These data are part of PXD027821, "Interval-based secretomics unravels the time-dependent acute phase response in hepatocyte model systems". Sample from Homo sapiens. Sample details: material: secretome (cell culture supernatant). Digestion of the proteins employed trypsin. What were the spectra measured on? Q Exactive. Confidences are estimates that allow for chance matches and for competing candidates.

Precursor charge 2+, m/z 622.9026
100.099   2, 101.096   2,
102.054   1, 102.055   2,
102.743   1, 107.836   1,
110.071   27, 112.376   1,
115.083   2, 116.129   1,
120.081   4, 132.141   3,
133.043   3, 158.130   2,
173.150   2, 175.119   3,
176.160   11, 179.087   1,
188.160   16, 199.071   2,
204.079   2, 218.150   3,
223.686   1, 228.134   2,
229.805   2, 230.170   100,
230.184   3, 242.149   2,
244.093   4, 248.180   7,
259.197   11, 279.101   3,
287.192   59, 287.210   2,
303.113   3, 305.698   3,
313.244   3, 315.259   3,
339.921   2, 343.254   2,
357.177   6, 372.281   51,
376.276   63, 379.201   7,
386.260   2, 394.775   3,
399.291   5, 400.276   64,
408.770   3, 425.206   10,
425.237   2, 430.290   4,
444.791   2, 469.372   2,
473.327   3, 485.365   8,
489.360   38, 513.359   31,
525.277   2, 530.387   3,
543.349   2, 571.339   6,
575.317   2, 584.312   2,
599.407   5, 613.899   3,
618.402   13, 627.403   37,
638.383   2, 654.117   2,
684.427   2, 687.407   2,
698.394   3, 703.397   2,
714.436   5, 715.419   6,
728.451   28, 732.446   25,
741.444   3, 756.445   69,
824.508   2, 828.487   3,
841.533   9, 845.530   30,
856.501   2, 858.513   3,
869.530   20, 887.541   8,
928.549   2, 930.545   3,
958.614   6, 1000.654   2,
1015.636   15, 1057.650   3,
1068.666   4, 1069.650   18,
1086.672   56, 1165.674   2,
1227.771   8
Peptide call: [TMT6plex]-GLINEIK[TMT6plex]
Reliability: 95%
Other contenders: [TMT6plex]-GILNEIK[TMT6plex], probability 5%
The sequence fits with Ile and with Leu.
Formula: C51[13C]8H103N11[15N]2O15; Calculated mass: 1243.7906 Da; Explained intensity: 68%; Bond coverage: 6 of 6; Residues the ladder does not order: none
Fragment assignments, assuming the first:
| m/z | ion |
|---|---|
| 376.276 | y1 |
| 489.360 | y2 |
| 618.402 | y3 |
| 732.446 | y4 |
| 845.530 | y5 |
| 958.614 | y6 |
| 287.192 | b1 |
| 400.276 | b2 |
| 513.359 | b3 |
| 627.403 | b4 |
| 756.445 | b5 |
| 869.530 | b6 |
| 714.436 | y4-H2O |
| 715.419 | y4-NH3 |
| 259.197 | a1 |
| 372.281 | a2 |
| 485.365 | a3 |
| 599.407 | a4 |
| 728.451 | a5 |
| 841.533 | a6 |
| 613.899 | precursor-H2O^2 |
| 228.134 | internal-IN |
| 244.093 | internal-NE |
| 357.177 | internal-INE |
| 102.055 | immonium E |
| 230.170 | intact tag |